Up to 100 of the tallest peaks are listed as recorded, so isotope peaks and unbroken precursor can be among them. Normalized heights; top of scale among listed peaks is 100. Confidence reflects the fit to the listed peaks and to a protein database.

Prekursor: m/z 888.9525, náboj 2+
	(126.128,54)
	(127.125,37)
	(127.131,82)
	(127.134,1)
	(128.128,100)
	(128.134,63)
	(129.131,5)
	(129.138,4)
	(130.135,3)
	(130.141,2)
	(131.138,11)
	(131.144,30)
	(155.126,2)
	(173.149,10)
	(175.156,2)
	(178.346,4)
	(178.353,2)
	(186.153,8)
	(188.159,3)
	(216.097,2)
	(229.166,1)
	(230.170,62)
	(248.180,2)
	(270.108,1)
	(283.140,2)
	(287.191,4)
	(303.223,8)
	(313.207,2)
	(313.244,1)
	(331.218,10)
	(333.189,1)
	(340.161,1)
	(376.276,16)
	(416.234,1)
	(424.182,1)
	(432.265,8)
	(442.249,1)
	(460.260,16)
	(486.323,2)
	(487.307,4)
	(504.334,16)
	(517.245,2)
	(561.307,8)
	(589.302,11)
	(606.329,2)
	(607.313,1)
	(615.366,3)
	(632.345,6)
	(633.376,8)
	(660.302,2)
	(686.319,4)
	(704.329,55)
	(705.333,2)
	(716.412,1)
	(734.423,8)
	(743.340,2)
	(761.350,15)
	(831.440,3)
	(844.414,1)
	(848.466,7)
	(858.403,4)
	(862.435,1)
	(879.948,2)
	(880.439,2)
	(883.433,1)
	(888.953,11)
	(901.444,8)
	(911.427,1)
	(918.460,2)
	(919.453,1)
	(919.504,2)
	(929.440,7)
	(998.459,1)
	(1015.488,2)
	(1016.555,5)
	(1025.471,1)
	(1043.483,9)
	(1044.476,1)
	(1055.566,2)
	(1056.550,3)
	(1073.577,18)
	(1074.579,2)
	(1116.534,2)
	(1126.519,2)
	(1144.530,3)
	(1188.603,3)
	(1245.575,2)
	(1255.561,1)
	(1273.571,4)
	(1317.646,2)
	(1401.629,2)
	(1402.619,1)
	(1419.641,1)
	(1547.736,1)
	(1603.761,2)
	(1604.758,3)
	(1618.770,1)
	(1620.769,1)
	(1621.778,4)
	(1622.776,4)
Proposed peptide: [+229.1629]-TEEDGPANTEQK[+229.1629] (confidence 0.99)
Chemical formula: C68[13C]8H123N17[15N]2O29; Precursor mass error: -2.2 ppm; Matched intensity: 90%; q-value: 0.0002; Protein's organism: Homo sapiens
Annotation: reporter (126.128), reporter (127.125), reporter (127.131), reporter (127.134), reporter (128.128), reporter (128.134), reporter (129.131), reporter (129.138), reporter (130.135), reporter (130.141), reporter (131.138), reporter (131.144), int NT (216.097), tag ion (230.170), int DGP (270.108), int PAN (283.140), a1 (303.223), b1 (331.218), int GPAN (340.161), y1 (376.276), a2 (432.265), b2-H2O (442.249), b2 (460.260), y2-H2O (486.323), y2-NH3 (487.307), y2 (504.334), a3 (561.307), b3 (589.302), y3-H2O (615.366), y3 (633.376), b4-H2O (686.319), b4 (704.329), b4 iso1 (705.333), y4-H2O (716.412), y4 (734.423), b5-H2O (743.340), b5 (761.350), y5-NH3 (831.440), y5 (848.466), b6 (858.403), precursor-H2O²⁺ (879.948), precursor²⁺ (888.953), a7 (901.444), b7-H2O (911.427), y6 (919.504), b7 (929.440), a8 (1015.488), y7 (1016.555), b8-H2O (1025.471), b8 (1043.483), y8-H2O (1055.566), y8-NH3 (1056.550), y8 (1073.577), y8 iso1 (1074.579), a9 (1116.534), b9-H2O (1126.519), b9 (1144.530), y9 (1188.603), a10 (1245.575), b10-H2O (1255.561), b10 (1273.571), y10 (1317.646), b11 (1401.629)

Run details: The study covers Homo sapiens and Mus musculus. The study profiles proteome, phosphoproteome and enriched kinome of estrogen receptor-positive breast cancer patient-derived xenograft tumors, including ESR1 fusion-driven models, to find kinase reprogramming that could be targeted. Tumors were compared in multiplexed TMT experiments with deep fractionation and by targeted kinobead assays. Conditions of this sample: material: patient-derived xenograft tumor; clinical group: ER-positive breast cancer; fraction: 04. The sample was digested using trypsin. Spectra were recorded on LTQ Orbitrap using HCD fragmentation.